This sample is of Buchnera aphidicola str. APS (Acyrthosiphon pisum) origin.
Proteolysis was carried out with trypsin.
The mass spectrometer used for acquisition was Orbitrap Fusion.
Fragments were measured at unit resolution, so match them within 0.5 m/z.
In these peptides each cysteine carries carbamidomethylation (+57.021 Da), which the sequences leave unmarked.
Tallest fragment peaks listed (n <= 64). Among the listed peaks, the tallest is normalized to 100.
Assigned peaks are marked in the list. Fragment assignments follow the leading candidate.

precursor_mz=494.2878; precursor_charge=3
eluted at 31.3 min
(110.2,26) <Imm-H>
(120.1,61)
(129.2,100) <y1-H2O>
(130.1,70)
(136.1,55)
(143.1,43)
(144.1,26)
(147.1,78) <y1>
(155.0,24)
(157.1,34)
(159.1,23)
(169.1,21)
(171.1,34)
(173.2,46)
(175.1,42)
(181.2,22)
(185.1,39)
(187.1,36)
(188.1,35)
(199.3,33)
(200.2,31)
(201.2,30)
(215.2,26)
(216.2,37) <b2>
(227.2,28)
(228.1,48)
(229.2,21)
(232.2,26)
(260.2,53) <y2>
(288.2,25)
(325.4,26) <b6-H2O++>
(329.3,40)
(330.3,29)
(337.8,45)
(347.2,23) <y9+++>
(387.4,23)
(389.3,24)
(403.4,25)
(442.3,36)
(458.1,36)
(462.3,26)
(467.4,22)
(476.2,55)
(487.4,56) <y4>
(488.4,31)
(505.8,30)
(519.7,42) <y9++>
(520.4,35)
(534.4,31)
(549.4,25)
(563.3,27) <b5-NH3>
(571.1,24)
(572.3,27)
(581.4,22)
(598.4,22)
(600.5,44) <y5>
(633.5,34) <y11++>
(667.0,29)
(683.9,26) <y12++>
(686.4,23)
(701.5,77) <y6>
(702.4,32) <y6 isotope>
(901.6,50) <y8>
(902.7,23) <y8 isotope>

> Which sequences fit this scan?
NTNIHSITLNIIK [0.99]

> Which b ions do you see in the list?
b2.

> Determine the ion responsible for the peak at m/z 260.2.
Ion: y2. m/z: 260.2. Corresponds to the last 2 residues (IK), charge 1+.